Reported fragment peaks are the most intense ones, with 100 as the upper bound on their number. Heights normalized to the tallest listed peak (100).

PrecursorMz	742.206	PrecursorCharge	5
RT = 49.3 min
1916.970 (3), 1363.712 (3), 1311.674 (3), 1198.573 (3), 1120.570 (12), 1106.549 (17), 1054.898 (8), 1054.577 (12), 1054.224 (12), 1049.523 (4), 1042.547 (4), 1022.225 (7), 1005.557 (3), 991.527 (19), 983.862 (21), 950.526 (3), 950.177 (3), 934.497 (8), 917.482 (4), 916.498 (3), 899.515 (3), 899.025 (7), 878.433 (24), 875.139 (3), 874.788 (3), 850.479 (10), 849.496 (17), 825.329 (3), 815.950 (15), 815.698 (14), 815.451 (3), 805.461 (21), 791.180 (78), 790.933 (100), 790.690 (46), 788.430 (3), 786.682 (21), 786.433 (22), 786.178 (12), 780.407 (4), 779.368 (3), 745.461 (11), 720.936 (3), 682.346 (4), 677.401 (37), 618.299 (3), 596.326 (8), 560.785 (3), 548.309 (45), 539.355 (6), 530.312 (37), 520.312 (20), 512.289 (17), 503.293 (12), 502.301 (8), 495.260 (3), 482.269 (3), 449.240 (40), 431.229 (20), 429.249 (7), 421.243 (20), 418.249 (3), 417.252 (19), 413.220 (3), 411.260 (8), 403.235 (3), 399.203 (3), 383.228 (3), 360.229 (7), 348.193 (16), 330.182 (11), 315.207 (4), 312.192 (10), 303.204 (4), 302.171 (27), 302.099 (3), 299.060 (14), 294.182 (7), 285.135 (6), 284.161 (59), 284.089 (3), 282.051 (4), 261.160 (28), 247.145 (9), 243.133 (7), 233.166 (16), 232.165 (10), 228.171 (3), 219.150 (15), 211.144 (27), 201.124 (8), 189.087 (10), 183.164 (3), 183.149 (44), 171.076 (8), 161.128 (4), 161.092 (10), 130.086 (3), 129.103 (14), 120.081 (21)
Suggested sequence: TSLFVPLTVKPQGPSADGDVGAELTRPLDKNEVKK (90%)
PTMs: none; Calculated monoisotopic mass: 3705.9941 Da; Bonds covered: 12 of 34; From protein: ATP-dependent RNA helicase SUPV3L1, mitochondrial (SUPV3L1, Q8IYB8); Position in protein: 61-95; Species: Homo sapiens
Peak annotations: Imm-F = 120.081, y1-18 = 129.103, y1-17 = 130.086, a2 = 161.092, b2-18 = 171.076, b2 = 189.087, b3-18 = 284.161, internal-PLT-18 = 294.182, b3 = 302.171, internal-PLT = 312.192, internal-SLF-18 = 330.182, internal-SLF = 348.193, internal-LFV = 360.229, internal-VPLT = 411.260, a4 = 421.243, b4-18 = 431.229, b4 = 449.240, a5 = 520.312, internal-PLTVK = 539.355, b5 = 548.309, y12^2 = 720.936, y6 = 745.461, y22^3 = 780.407, y15^2 = 849.496, y16^2 = 899.025, y27^3 = 950.177, y28^3 = 983.862, y19^2 = 1042.547

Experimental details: In terms of species, the sample is from Homo sapiens. The data were collected using HCD fragmentation.